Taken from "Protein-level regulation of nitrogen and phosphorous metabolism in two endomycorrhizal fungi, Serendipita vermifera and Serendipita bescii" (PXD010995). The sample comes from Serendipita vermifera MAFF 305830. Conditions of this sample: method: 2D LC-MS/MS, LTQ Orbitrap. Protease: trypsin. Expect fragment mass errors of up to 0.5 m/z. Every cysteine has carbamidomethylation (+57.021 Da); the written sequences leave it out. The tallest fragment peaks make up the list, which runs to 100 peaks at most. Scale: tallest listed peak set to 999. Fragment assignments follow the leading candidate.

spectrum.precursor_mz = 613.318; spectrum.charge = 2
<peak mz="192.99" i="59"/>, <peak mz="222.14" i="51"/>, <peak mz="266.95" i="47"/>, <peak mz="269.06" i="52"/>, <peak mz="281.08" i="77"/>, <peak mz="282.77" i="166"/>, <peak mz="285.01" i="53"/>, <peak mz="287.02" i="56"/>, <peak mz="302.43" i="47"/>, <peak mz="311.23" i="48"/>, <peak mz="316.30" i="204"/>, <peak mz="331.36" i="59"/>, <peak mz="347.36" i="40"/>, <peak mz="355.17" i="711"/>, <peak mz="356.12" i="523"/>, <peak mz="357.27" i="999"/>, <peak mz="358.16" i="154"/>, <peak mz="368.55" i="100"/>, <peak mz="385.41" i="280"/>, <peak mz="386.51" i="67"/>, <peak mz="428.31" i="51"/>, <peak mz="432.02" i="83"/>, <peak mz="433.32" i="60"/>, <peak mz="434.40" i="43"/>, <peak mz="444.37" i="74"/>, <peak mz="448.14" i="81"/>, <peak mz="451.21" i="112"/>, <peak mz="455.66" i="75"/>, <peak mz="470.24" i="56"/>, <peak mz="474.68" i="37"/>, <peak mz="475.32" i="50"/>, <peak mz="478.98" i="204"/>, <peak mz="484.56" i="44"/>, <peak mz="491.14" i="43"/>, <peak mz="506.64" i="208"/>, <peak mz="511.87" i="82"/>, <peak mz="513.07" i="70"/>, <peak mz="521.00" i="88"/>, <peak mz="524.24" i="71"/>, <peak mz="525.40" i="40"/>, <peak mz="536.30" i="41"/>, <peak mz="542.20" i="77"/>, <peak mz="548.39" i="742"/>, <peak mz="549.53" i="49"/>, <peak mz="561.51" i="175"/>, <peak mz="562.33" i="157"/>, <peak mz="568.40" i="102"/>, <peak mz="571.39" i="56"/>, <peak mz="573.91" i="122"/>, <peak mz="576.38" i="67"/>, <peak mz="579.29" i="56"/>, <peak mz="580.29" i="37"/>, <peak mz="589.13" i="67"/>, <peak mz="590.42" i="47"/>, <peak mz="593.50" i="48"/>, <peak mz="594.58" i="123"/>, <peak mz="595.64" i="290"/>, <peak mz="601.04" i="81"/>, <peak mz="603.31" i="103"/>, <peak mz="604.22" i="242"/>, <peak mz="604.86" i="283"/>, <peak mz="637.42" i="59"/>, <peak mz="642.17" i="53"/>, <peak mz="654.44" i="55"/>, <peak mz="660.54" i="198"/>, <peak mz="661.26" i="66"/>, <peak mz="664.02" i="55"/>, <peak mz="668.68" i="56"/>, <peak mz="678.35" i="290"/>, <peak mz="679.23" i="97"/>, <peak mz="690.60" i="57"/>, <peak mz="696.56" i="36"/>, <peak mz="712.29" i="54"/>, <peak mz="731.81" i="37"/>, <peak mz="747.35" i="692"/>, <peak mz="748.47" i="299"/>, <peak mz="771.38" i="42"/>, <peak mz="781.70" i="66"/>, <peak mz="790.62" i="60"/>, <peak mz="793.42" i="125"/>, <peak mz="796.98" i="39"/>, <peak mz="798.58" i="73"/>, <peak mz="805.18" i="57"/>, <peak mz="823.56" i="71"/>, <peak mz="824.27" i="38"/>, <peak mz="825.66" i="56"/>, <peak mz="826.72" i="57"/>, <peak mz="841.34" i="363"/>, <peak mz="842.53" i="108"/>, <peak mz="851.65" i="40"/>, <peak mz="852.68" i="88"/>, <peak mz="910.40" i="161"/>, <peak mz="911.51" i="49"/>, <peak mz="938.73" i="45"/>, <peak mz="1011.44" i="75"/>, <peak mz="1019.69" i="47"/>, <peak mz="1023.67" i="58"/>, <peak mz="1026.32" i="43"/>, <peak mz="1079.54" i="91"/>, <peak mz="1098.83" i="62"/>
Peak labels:
385.41: y(3) +PLR
548.39: y(4) +Y
747.35: y(7) +GAA
910.40: y(8) +Y
316.30: b(3) +SDL
478.98: b(4) +Y
536.30: b(5) +G
678.35: b(7) +AA
841.34: b(8) +Y
451.21: a(4)
604.22: prec-H2O²⁺
386.51: y(3) M+1
549.53: y(4) M+1
679.23: b(7) M+1
748.47: y(7) M+1
842.53: b(8) M+1
911.51: y(8) M+1
Proposed peptides:
1. SDLYGAAYPLR, 0.99
PTMs: none
Theoretical neutral mass: 1224.6139 Da
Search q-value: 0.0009
Neutral mass: 1224.621 Da